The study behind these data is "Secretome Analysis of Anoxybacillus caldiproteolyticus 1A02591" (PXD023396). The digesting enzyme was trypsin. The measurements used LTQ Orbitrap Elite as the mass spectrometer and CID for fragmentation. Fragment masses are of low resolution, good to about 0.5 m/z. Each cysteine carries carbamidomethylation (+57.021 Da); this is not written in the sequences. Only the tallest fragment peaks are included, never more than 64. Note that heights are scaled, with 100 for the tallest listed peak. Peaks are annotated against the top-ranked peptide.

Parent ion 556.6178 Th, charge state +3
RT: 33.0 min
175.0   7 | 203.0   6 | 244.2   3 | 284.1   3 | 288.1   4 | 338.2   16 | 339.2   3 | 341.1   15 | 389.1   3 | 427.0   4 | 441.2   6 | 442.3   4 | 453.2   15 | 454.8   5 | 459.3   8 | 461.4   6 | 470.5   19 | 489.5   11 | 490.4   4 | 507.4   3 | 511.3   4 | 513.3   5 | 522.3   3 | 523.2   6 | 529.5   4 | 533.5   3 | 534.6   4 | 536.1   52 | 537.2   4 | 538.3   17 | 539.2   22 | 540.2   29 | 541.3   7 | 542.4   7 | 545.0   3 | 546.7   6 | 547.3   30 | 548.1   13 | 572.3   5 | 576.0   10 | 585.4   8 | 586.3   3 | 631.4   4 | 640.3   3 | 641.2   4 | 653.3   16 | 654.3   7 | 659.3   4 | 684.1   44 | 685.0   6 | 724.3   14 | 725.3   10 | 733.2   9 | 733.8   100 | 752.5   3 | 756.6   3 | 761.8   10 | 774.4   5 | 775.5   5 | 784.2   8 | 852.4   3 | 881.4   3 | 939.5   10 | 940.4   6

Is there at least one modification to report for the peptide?
No, there is none to report.

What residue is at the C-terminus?
K, lysine.

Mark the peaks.
585.4 (y5), 507.4 (y8(2+) +YQH), 576.0 (y9(2+) +H), 684.1 (y11(2+) +SE), 733.8 (y12(2+) +V), 489.5 (y12(3+)), 203.0 (b2 +TT), 761.8 (b13(2+)), 724.3 (y12-H2O(2+)), 175.0 (a2), 586.3 (y5 M+1)

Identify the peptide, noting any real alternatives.
1. TTVSEHYQHPVLEK (99%)